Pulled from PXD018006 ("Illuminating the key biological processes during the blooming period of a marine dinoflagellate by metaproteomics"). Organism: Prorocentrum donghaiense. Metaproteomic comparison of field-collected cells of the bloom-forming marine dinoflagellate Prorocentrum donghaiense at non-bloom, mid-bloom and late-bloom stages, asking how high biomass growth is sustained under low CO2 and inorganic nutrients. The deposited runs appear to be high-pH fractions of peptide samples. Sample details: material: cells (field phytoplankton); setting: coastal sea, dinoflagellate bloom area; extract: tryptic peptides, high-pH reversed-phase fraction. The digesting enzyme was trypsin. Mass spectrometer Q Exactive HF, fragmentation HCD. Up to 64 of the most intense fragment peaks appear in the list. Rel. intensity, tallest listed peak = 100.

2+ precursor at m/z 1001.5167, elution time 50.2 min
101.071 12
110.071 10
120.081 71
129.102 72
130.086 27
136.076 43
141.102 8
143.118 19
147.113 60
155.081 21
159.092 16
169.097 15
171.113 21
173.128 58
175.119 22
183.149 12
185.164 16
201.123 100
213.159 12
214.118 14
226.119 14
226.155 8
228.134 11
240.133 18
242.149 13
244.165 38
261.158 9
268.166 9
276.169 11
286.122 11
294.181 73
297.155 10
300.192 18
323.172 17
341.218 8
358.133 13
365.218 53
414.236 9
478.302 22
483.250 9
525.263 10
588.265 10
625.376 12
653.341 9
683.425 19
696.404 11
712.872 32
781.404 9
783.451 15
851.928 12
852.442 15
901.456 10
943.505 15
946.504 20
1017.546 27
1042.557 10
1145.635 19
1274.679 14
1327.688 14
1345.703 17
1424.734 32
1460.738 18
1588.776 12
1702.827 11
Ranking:
* SLVNGADAEKAYSAFLAFK (0.99)
Elemental formula: C92H140N22O28
Monoisotopic mass: 2001.0207 Da
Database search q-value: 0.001
Protein match: Peridinin-chlorophyll a-binding protein (PCP, A0A2U8YM09)
Residues: 178-196
Explained peaks:
  147.113 y1 +K
  294.181 y2 +F
  365.218 y3 +A
  478.302 y4 +L
  625.376 y5 +F
  696.404 y6 +A
  783.451 y7 +S
  946.504 y8 +Y
  1017.546 y9 +A
  1145.635 y10 +K
  1274.679 y11 +E
  1345.703 y12 +A
  1460.738 y13 +D
  1588.776 y15 +GA
  1702.827 y16 +N
  851.928 y16^2
  901.456 y17^2 +V
  201.123 b2 +SL
  300.192 b3 +V
  414.236 b4 +N
  129.102 y1-H2O
  130.086 y1-NH3
  276.169 y2-H2O
  1327.688 y12-H2O
  525.263 b6-NH3
  173.128 a2
  185.164 LV-CO internal
  213.159 LV internal
  214.118 VN internal
  261.158 FL internal
  358.133 NGAD internal
  120.081 imm. F
  136.076 imm. Y